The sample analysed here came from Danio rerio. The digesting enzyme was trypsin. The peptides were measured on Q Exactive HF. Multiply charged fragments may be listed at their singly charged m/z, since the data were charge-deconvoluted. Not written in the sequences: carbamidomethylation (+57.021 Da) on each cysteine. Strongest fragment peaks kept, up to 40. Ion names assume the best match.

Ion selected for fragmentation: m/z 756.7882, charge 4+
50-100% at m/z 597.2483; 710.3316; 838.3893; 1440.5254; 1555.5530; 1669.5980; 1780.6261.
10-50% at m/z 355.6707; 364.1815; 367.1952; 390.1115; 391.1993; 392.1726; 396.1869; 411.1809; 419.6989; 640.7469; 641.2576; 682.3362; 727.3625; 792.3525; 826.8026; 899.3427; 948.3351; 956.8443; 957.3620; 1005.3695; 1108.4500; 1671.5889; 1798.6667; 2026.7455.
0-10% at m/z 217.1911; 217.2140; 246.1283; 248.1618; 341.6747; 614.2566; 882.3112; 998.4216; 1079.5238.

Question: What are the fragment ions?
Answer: 1440.53 (y12), 838.39 (b7), 1669.60 (y14), 1555.55 (y13), 1780.63 (y15-NH3), 710.33 (b6), 597.25 (b5), 1108.45 (y9), 792.35 (y6), 640.75 (y11++), 2026.75 (y17), 956.84 (y16++), 392.17 (y3), 411.18 (b3), 419.70 (b7++), 390.11 (internal CND), 899.34 (y15++), 682.34 (a6), 948.34 (y16-NH3++), 355.67 (b6++), 614.26 (b10++), 998.42 (b8), 246.13 (a2)

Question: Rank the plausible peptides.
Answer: CIHADLQCNDQNDCGDNSDERDCGR, 0.99